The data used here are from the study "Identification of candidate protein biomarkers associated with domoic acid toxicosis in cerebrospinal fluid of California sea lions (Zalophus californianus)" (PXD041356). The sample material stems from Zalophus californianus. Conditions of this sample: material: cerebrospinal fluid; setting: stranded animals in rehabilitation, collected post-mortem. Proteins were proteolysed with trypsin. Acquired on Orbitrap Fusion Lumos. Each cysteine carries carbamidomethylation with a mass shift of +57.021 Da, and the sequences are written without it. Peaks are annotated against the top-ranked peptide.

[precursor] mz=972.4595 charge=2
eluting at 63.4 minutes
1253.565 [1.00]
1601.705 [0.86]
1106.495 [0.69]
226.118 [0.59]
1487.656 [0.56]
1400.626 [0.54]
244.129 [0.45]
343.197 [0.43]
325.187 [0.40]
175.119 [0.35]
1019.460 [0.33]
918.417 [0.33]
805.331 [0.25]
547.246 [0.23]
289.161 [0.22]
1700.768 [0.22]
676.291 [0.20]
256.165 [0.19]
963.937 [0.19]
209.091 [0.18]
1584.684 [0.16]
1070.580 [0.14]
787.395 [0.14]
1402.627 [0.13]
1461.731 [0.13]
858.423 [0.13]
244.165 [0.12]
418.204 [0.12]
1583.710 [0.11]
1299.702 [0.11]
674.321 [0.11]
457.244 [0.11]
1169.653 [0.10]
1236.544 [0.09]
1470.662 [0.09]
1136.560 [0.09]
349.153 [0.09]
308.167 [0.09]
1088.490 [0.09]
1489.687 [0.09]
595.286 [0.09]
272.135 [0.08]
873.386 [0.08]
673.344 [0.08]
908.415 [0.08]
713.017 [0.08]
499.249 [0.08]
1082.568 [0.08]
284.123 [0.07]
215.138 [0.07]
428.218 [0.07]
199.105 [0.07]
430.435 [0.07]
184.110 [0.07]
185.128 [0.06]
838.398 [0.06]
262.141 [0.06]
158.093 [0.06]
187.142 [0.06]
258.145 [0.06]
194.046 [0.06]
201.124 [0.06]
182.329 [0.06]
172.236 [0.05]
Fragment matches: y1-NH3 = 158.09, y1 = 175.12, internal TL-CO = 187.14, internal TL = 215.14, b2-H2O = 226.12, b2 = 244.13, y2-NH3 = 272.14, y2 = 289.16, b3-H2O = 325.19, b3 = 343.20, y3 = 418.20, b4 = 457.24, y4 = 547.25, b6-NH3 = 674.32, y5 = 676.29, y6 = 805.33, b8-NH3 = 908.42, y7 = 918.42, precursor-NH3++ = 963.94, y8 = 1019.46, y9-H2O = 1088.49, y9 = 1106.50, y10-NH3 = 1236.54, y10 = 1253.57, y11 = 1400.63, y12 = 1487.66, y13-H2O = 1583.71, y13-NH3 = 1584.68, y13 = 1601.71, y14 = 1700.77
Proposed sequence: DKVNSFFSTLEEEENR [0.99]
Modified residues: none | Monoisotopic mass: 1942.8908 Da | Mass error: +7.0 ppm | Bonds covered: 14 of 15 | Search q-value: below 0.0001 | Protein match: Apolipoprotein A-IV (APOA4, A0A6J2C0Z8) | Residues: 349-364 | Neutral mass: 1942.904 Da | Order taken from the database: D1-K2